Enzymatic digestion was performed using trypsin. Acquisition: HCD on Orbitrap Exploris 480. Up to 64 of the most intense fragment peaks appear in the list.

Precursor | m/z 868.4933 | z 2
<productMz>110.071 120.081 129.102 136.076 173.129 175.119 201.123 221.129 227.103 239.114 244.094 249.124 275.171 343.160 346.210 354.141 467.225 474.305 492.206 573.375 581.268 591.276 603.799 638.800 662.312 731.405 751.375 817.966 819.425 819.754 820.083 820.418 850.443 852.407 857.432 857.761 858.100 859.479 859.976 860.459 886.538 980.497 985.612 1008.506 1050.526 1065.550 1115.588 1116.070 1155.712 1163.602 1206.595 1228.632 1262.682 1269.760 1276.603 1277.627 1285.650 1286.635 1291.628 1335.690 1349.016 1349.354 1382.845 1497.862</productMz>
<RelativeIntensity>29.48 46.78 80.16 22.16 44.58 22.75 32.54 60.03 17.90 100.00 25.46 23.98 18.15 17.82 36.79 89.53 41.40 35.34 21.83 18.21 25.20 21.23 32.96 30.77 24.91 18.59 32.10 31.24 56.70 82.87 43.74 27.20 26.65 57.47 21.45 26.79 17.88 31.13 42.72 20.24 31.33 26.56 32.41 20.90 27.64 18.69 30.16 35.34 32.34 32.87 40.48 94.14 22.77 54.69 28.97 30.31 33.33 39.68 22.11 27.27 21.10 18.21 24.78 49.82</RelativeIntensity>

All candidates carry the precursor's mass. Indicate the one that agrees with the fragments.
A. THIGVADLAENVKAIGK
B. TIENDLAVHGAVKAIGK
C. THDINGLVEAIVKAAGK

It's C: THDINGLVEAIVKAAGK.

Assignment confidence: confident, 99%
Fragment annotation: 275.171: y3 | 346.210: y4 | 474.305: y5 | 573.375: y6 | 886.538: y9 | 985.612: y10 | 1155.712: y12 | 1269.760: y13 | 1382.845: y14 | 1497.862: y15 | 817.966: y16++ | 239.114: b2 | 354.141: b3 | 467.225: b4 | 581.268: b5 | 751.375: b7 | 850.443: b8 | 1050.526: b10 | 1163.602: b11 | 1262.682: b12 | 731.405: b14++ | 129.102: y1-H2O | 859.479: prec-H2O++ | 859.976: prec-NH3++ | 343.160: int(DIN) | 110.071: imm H